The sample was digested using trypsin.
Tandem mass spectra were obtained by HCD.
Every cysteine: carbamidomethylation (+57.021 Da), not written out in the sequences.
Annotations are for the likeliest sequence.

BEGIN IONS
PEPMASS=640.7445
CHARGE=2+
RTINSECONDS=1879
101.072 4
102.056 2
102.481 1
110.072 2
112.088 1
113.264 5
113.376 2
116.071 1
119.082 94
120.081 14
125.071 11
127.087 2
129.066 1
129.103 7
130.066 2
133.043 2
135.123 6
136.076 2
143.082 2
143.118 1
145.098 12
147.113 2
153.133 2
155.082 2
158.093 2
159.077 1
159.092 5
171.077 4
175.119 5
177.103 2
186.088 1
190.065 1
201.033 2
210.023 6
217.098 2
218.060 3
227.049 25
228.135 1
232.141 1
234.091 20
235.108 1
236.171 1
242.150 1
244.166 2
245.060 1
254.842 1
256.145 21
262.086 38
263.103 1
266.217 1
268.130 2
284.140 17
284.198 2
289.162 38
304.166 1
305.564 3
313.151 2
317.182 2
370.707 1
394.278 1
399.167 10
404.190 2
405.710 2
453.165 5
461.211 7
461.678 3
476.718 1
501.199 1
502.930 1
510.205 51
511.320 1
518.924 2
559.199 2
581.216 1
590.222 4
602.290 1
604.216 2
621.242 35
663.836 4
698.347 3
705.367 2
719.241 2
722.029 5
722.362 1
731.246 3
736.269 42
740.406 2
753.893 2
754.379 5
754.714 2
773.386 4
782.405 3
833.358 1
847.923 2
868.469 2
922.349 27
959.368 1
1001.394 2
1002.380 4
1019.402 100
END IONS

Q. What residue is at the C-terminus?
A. That is arginine (R).

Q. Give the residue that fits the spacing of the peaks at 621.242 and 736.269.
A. The match is aspartate (D): gap 115.027, residue mass 115.027.

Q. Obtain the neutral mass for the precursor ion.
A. 1279.474 Da, which is the difference m/z − 1.00728 multiplied by 2.

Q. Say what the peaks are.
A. {"175.119": "y1", "232.141": "y2", "289.162": "y3", "404.190": "y4", "461.211": "y5", "621.242": "y6", "736.269": "y7", "922.349": "y8", "461.678": "y8 2+", "1019.402": "y9", "510.205": "y9 2+", "590.222": "y10 2+", "262.086": "b2", "158.093": "y1-NH3", "604.216": "y6-NH3", "719.241": "y7-NH3", "453.165": "y8-NH3 2+", "1001.394": "y9-H2O", "1002.380": "y9-NH3", "501.199": "y9-H2O 2+", "581.216": "y10-H2O 2+", "234.091": "a2", "190.065": "int CG-CO", "218.060": "int CG", "256.145": "int PW-CO", "284.140": "int PW", "399.167": "int PWD", "559.199": "int CPWD", "731.246": "int PWDCGD", "112.088": "imm R-NH3", "133.043": "imm C(cam)", "159.092": "imm W"}

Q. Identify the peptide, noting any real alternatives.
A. TCPWDCGDGGR
Match probability: 99%
Other contenders: -

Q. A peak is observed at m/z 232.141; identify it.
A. The annotation at m/z 232.141 is y2, which stands for the last 2 residues (GR), charge 1+.

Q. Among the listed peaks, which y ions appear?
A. y1, y2, y3, y4, y5, y6, y7, y8, y9 and y10.

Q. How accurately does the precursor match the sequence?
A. The computed m/z is 640.7428; the error is therefore +2.7 ppm.